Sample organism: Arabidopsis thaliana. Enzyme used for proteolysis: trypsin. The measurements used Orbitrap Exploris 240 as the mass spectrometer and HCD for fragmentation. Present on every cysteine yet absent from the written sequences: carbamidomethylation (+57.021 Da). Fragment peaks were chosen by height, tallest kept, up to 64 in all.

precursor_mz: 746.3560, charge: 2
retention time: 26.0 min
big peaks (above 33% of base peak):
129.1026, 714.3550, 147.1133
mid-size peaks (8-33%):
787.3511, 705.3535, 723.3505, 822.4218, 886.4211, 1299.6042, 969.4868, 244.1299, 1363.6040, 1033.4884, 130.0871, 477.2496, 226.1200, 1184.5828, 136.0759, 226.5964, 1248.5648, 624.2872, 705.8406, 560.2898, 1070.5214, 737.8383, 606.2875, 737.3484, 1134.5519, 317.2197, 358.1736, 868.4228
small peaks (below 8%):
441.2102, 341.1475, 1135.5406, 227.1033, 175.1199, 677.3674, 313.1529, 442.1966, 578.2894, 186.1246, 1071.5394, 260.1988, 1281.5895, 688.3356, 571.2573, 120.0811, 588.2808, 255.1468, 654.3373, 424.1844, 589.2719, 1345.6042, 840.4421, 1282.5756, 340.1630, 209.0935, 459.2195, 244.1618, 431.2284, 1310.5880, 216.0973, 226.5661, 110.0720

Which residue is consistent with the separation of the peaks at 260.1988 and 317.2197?
The two peaks differ by 57.0209; this matches glycine (G), residue mass 57.0215.

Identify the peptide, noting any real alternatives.
  KDNTFVYM(+15.99)CGLK | 0.99

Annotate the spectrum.
- 147.1133: y1
- 260.1988: y2
- 317.2197: y3
- 477.2496: y4
- 624.2872: y5
- 787.3511: y6
- 886.4211: y7
- 1033.4884: y8
- 1134.5519: y9
- 1248.5648: y10
- 1363.6040: y11
- 244.1299: b2
- 358.1736: b3
- 459.2195: b4
- 606.2875: b5
- 705.3535: b6
- 868.4228: b7
- 1345.6042: b11
- 129.1026: y1-H2O
- 130.0871: y1-NH3
- 560.2898: y5-CH4SO
- 723.3505: y6-CH4SO
- 822.4218: y7-CH4SO
- 969.4868: y8-CH4SO
- 1184.5828: y10-CH4SO
- 1299.6042: y11-CH4SO
- 226.1200: b2-H2O
- 227.1033: b2-NH3
- 340.1630: b3-H2O
- 341.1475: b3-NH3
- 441.2102: b4-H2O
- 442.1966: b4-NH3
- 588.2808: b5-H2O
- 589.2719: b5-NH3
- 688.3356: b6-NH3
- 1281.5895: b11-CH4SO
- 431.2284: a4
- 677.3674: a6
- 714.3550: prec-CH4SO(2+)
- 737.3484: prec-H2O(2+)
- 737.8383: prec-NH3(2+)
- 216.0973: internal NT
- 120.0811: immonium F
- 136.0759: immonium Y

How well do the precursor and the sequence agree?
theoretical_mz=746.3522; error=+5.1 ppm.

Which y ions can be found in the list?
y1, y2, y3, y4, y5, y6, y7, y8, y9, y10 and y11.

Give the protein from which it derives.
Ferredoxin--NADP reductase, leaf isozyme 1, chloroplastic (LFNR1, Q9FKW6), residues 310 to 321; the same sequence is also encoded elsewhere (other genes: 6).